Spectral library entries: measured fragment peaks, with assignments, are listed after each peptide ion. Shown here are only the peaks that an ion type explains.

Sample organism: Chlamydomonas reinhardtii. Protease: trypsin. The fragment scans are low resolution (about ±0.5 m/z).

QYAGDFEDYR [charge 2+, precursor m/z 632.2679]
292.11	2	b2
338.21	12	y2
346.11	4	b3-NH3
453.20	7	y3
454.16	1	y3 13C
486.88	11	y8^2+
518.24	10	b5-NH3
519.17	2	b5-NH3 13C
582.29	9	y4
583.19	3	y4 13C
623.55	100	parent-H2O^2+
665.23	3	b6-NH3
729.37	12	y5
730.43	4	y5 13C
794.33	2	b7-NH3
844.38	4	y6
901.43	10	y7
902.40	4	y7 13C
908.41	5	b8-H2O
926.40	4	b8
927.35	1	b8 13C
972.45	7	y8
973.47	3	y8 13C
Match confidence: very high

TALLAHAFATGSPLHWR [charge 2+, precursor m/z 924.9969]
361.23	9	y2
498.21	13	y3
607.41	24	b6
650.41	9	a7
678.49	35	b7
690.53	39	y12^2+ or y5-H2O
708.41	36	y5
709.39	11	y5 13C
726.05	17	y13^2+
782.49	16	y14^2+
795.50	18	y6
797.56	8	a8
825.53	30	b8
839.26	17	y15^2+
852.57	42	y7
853.59	10	y7 13C
896.57	31	b9
897.55	8	b9 13C
915.81	55	parent-H2O^2+
953.53	48	y8
954.41	19	y8 13C
979.59	13	b10-H2O
980.59	9	b10-H2O 13C
1024.61	53	y9
1025.72	24	y9 13C
1036.66	9	b11-H2O
1123.72	8	b12-H2O
1141.66	14	b12
1171.70	100	y10
1172.70	49	y10 13C
1242.74	78	y11
1243.75	32	y11 13C
1351.85	9	b14
1379.80	56	y12
1380.83	22	y12 13C
1450.86	19	y13
1451.92	13	y13 13C
1488.91	14	b15
Match confidence: very high

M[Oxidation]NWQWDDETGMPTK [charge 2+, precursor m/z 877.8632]
345.20	57	y3
448.15	35	b3
533.39	17	y5
576.24	19	b4
634.42	20	y6
762.36	22	b5
763.34	27	y7
860.34	100	b6-NH3
868.73	49	parent-H2O^2+
993.56	49	y9
1179.61	62	y10
1180.61	53	y10 13C
1307.65	39	y11
1308.69	37	y11 13C
1392.64	15	b11-H2O
1393.60	25	b11-NH3
1394.58	19	b11-NH3 13C
1410.58	35	b11
1411.64	37	b11 13C
1493.73	16	y12
1494.77	14	y12 13C
Match confidence: very high